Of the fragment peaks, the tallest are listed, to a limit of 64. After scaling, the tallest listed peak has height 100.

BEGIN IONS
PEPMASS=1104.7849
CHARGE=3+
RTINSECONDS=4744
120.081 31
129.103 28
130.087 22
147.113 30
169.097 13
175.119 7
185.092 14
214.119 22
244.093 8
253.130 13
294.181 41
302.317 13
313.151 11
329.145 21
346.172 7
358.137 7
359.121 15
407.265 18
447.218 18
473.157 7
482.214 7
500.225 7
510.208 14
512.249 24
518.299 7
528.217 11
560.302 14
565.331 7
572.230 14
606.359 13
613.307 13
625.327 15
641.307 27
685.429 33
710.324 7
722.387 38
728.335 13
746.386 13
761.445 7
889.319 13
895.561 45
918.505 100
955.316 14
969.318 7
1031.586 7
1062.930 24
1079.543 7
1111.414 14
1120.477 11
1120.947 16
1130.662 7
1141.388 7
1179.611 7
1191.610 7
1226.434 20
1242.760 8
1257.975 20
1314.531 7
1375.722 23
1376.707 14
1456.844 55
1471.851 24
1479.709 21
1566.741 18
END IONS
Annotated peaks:
y1+ 147.113
y2+ 294.181
y3+ 407.265
y5+ 606.359
y8+ 918.505
y9+ 1031.586
y10+ 1191.610
y21++ 1257.975
y22++ 1314.531
b2+ 214.119
b3+ 329.145
b5+ 572.230
b9+ 1111.414
b10+ 1226.434
y1-H2O+ 129.103
y1-NH3+ 130.087
y4-NH3+ 518.299
internal PSQ 313.151
internal NDQ 358.137
internal DQD 359.121
internal PSQAQ 512.249
internal PSQAQL 625.327
immonium F 120.081
Putative peptide: VNDQDLLC(+57.02)DDGC(+57.02)YGNC(+57.02)PSC(+57.02)IPSQAQLFK, carrying a calcium ion in place of two protons (+37.947 Da) at an undetermined site
ID confidence: 90%
From protein: Mucin-2 (Fcgbpl1, E9PVG8)
Measured neutral mass: 3311.333 Da

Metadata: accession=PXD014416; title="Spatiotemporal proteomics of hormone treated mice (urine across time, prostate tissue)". Biological source: Mus musculus. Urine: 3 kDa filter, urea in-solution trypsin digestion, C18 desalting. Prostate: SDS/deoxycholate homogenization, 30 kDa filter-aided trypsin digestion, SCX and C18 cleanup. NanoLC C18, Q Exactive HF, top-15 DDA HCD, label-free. Sample details: material: prostate; treatment: untreated; time: 8 weeks. Enzymatic digestion was performed using trypsin. Precursor fragmentation: HCD.